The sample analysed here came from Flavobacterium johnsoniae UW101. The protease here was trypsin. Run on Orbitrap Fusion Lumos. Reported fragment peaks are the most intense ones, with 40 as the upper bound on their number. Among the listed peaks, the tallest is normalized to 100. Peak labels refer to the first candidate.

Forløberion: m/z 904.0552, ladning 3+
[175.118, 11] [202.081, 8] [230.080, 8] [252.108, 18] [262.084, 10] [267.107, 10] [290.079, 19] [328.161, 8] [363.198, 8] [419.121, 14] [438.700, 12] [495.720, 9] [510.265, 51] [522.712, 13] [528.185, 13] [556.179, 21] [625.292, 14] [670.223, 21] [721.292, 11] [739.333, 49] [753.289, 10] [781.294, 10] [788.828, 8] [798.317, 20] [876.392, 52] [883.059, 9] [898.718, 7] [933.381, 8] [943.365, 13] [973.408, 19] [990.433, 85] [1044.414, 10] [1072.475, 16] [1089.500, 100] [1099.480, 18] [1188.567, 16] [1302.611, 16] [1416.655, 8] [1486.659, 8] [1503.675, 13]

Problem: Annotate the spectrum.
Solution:
* 175.12 = y1+
* 363.20 = y3+
* 510.27 = y4+
* 625.29 = y5+
* 739.33 = y6+
* 876.39 = y7+
* 438.70 = y7++
* 990.43 = y8+
* 495.72 = y8++
* 1089.50 = y9+
* 1188.57 = y10+
* 1302.61 = y11+
* 1416.66 = y12+
* 1503.68 = y13+
* 290.08 = b2+
* 419.12 = b3+
* 556.18 = b4+
* 670.22 = b5+
* 798.32 = b6+
* 973.41 = y8-NH3+
* 1072.48 = y9-NH3+
* 1486.66 = y13-NH3+
* 781.29 = b6-NH3+
* 943.37 = b7-H2O+
* 1044.41 = b8-CH4SO+
* 753.29 = b12-NH3++
* 262.08 = a2+
* 528.19 = a4+
* 202.08 = int. SN
* 252.11 = int. HN
* 267.11 = int. EH
* 328.16 = int. NNV

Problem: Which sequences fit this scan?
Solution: C[+57.0215]EEHNKYM[+15.9949]VSNNVVNHNDFTSR
Probability correct: 99%